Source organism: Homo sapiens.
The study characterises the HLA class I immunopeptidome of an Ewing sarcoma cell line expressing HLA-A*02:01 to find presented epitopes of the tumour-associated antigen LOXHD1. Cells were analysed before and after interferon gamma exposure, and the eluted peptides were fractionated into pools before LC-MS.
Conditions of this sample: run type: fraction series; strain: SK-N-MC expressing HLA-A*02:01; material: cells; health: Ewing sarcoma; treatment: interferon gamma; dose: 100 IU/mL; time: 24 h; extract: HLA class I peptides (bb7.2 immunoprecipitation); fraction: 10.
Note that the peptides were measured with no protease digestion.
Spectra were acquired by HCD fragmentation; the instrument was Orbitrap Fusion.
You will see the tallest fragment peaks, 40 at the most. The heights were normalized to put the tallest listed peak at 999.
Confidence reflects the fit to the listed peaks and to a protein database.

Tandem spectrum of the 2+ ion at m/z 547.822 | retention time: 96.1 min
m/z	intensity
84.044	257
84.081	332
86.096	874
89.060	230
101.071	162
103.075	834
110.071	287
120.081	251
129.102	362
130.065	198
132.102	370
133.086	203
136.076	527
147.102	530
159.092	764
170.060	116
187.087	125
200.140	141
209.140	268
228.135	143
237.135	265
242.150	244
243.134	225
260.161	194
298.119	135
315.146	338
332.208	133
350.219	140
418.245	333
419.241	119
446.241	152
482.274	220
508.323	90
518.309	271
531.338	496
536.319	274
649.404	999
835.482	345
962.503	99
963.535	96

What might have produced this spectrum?
HVLSVIWQL (0.99)

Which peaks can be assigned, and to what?
132.102 (y1 +L), 260.161 (y2 +Q), 446.241 (y3 +W), 237.135 (b2 +HV), 350.219 (b3 +L), 536.319 (b5 +SV), 649.404 (b6 +I), 835.482 (b7 +W), 418.245 (b7²⁺), 963.535 (b8 +Q), 482.274 (b8²⁺), 242.150 (y2-H2O), 243.134 (y2-NH3), 332.208 (b3-H2O), 419.241 (b4-H2O), 518.309 (b5-H2O), 209.140 (a2), 508.323 (a5), 315.146 (int. WQ), 84.044 (imm. Q-NH3), 86.096 (imm. L/I), 101.071 (imm. Q), 110.071 (imm. H), 159.092 (imm. W)